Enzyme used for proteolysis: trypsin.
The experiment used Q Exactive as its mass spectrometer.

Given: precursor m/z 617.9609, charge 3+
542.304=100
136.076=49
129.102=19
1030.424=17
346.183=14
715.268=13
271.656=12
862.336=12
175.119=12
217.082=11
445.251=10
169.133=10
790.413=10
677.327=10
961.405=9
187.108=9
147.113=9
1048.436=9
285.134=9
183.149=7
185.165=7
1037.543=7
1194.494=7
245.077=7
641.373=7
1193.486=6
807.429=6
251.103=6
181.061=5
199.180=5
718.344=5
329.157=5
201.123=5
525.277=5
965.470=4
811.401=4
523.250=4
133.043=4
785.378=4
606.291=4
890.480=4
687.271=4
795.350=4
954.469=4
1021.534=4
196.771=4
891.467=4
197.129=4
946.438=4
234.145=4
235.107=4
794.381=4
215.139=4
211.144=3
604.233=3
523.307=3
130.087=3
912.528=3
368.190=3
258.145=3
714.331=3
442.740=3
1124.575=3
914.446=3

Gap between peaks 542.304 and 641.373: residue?
The gap amounts to 99.069; the matching residue is valine (V) at residue mass 99.068.

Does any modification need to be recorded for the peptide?
No modification to report.

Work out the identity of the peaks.
175.119 y1
346.183 y3
445.251 y4
542.304 y5
271.656 y5²⁺
641.373 y6
891.467 y8
245.077 b2
715.268 b6
862.336 b7
961.405 b8
1048.436 b9
329.157 y3-NH3
525.277 y5-NH3
1030.424 b9-H2O
1193.486 b10-H2O
217.082 a2
687.271 a6
169.133 internal VP-CO
187.108 internal VS
197.129 internal VP
251.103 internal SY
285.134 internal FH
368.190 internal PVNG
136.076 imm Y
1194.494 b10-H2O iso1

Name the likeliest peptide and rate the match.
{"DEDAFHFVSYVPVNGR": "99%"}

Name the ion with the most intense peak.
The ion y5 gives the peak at m/z 542.304; it corresponds to the last 5 residues (PVNGR), charge 1+.

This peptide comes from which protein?
Ubiquitin carboxyl-terminal hydrolase (uchl5, A0A8C4H4P7), residues 159 to 174.

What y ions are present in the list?
y1, y3, y4, y5, y6 and y8.